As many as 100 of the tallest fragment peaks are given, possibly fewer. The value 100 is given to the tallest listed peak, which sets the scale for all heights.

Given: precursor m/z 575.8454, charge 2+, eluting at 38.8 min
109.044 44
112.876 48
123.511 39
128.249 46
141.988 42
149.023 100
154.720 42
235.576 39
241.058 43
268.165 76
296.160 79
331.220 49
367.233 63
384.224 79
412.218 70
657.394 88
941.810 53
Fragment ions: 268.165 = a3 | 296.160 = b3 | 412.218 = int PGSGL | 657.394 = y7
Proposed peptides:
#1 [Gln->pyro-Glu]-QAIVVPGSGLVK: low
Precursor neutral mass: 1149.676 Da

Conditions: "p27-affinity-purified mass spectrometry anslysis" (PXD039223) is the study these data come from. Experimental condition: organism: Homo sapiens; strain: HEK293T; material: cells; genotype: overexpression of Flag-tagged p27 (CDKN1B); treatment: IgG control immunoprecipitation; extract: immunoprecipitate. Proteolysis was carried out with trypsin. Spectra from Q Exactive HF, fragmentation method HCD.